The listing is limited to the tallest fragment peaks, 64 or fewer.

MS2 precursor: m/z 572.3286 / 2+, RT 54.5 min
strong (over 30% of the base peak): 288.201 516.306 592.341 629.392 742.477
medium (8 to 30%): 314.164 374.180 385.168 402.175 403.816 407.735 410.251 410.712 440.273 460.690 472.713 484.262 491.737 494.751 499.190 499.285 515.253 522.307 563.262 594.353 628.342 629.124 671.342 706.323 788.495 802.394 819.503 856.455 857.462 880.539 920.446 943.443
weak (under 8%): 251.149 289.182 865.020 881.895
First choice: TYHILIDLR - 99%
PTMs: none
Calculated monoisotopic mass: 1142.6448 Da
Precursor error: -1.9 ppm
Intensity explained: 46%
From protein: Tumor-associated calcium signal transducer 2 (TACSTD2, F1MSN2)
Protein positions: 147-155
Observed mass: 1142.643 Da
Residues whose order the peaks leave open: T1-Y2, I6-D7, L8-R9
Explained peaks:
mz,ion
251.149,internal HI
288.201,y2
374.180,a3
402.175,b3
440.273,y7 2+
499.285,y4-NH3
515.253,b4
516.306,y4
628.342,b5
629.392,y5
742.477,y6
856.455,b7
857.462,b7 M+1

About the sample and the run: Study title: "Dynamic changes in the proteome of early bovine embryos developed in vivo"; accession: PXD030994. Sampled organism(s): Bos taurus. Digest: trypsin. Instrument | timsTOF Pro.